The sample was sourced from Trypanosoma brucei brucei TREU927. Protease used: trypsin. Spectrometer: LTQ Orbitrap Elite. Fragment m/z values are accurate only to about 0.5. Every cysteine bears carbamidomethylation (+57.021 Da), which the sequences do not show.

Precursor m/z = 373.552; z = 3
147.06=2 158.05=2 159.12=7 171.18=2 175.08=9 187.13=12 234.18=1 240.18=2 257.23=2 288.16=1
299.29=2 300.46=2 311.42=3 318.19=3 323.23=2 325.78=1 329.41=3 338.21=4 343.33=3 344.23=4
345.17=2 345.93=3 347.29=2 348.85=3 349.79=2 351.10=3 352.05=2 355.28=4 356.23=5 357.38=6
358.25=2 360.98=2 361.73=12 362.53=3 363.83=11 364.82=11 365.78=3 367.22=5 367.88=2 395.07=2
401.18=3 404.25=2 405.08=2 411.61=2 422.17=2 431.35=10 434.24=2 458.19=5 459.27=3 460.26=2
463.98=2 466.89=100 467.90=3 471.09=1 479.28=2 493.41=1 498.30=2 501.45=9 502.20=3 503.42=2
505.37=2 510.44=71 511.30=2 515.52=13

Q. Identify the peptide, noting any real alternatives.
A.
- VSAILHSVHR (prob. 99%)

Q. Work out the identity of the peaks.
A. a2 = 159.12 | y1 = 175.08 | b2 = 187.13 | y7^2 = 431.35 | y8^2 = 466.89 | y9-H2O^2 = 501.45 | y9^2 = 510.44

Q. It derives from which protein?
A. Proline dehydrogenase (Tb07.8P12.290, Q57U33), residues 200 to 209.

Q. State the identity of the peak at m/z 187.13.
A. m/z 187.13 corresponds to b2, i.e. the first 2 residues (VS), charge 1+.

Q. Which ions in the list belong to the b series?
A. b2.

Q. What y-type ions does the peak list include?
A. y1, y7, y8 and y9.